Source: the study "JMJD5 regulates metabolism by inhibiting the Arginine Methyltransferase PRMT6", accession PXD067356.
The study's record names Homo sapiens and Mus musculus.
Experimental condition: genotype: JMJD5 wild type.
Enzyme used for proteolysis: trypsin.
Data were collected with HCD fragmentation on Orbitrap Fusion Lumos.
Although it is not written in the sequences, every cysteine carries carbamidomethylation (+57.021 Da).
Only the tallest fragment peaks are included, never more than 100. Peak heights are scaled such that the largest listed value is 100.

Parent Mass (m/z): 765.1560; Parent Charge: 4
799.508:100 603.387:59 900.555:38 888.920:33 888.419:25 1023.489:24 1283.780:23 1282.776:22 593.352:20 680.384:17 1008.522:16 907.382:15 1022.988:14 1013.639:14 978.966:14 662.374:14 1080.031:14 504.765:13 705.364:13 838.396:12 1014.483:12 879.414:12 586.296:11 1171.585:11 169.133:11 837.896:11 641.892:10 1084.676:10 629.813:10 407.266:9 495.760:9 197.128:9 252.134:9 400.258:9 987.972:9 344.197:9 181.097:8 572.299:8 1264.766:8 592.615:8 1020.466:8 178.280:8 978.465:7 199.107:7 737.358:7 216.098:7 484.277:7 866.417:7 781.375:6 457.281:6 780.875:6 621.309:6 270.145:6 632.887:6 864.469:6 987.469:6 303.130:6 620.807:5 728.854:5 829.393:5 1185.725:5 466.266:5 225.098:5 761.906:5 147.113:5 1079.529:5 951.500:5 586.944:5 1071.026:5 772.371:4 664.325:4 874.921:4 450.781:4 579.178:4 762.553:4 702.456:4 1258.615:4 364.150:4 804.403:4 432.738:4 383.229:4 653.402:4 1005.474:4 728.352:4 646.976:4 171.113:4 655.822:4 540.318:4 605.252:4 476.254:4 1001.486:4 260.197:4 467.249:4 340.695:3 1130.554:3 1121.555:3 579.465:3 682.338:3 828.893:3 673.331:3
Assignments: 799.508 y7; 603.387 y5; 900.555 y8; 888.920 b17²⁺ iso1; 888.419 b17²⁺; 1023.489 b20²⁺ iso1; 1283.780 y12 iso1; 1282.776 y12; 593.352 b5; 680.384 b6; 1008.522 b10; 1022.988 b20²⁺; 1013.639 y9; 978.966 b19-H2O²⁺ iso1; 662.374 b6-H2O; 504.765 b10²⁺; 838.396 b16²⁺ iso1; 1014.483 b20-NH3²⁺; 879.414 b17-H2O²⁺; 586.296 b11²⁺; 1171.585 b11; 169.133 int. PV-CO; 837.896 b16²⁺; 641.892 y12²⁺; 1084.676 y10; 629.813 b12²⁺; 407.266 y3; 495.760 b10-H2O²⁺; 197.128 int. PV; 252.134 int. PTA-H2O; 400.258 y7²⁺; 987.972 b19²⁺ iso1; 344.197 int. PVF; 181.097 int. TP-H2O; 1264.766 y12-H2O; 592.615 b17³⁺; 978.465 b19-H2O²⁺; 199.107 int. TP; 737.358 b14²⁺; 216.098 int. SQ; 484.277 int. PTALT; 781.375 b15²⁺ iso1; 457.281 int. PVFL; 780.875 b15²⁺; 621.309 b12-H2O²⁺ iso1; 270.145 int. PTA; 632.887 y12-H2O²⁺; 864.469 b8; 987.469 b19²⁺; 303.130 int. SSQ; 620.807 b12-H2O²⁺; 728.854 b14-H2O²⁺ iso1; 829.393 b16-H2O²⁺ iso1; 1185.725 y11; 225.098 b2; 147.113 y1; 1079.529 b21²⁺; 951.500 b9; 1071.026 b21-NH3²⁺; 664.325 b13-H2O²⁺; 450.781 y8²⁺; 702.456 y6; 1258.615 b12; 432.738 b8²⁺; 383.229 int. PTAL; 653.402 int. PVPVFL; 728.352 b14-H2O²⁺; 171.113 int. TP-CO; 540.318 int. PVPVF; 476.254 b9²⁺; 260.197 y2; 467.249 b9-H2O²⁺; 340.695 b6²⁺; 828.893 b16-H2O²⁺; 673.331 b13²⁺
Candidates:
1) SHRVISPSSGYSSQSNTPTALTPVPVFLK, almost certain, 99%
Mods: none; Elemental formula: C136H217N37O43; Calculated mass: 3056.5931 Da; Precursor error: +0.6 ppm; Share of listed intensity explained: 85%; Bonds covered: 23 of 28; Protein: NHS-like protein 1 (NHSL1, Q5SYE7); Taxon: Homo sapiens; Neutral mass: 3056.595 Da; Order taken from the database: S1-H2, R3-I5, P7-S8, P25-V26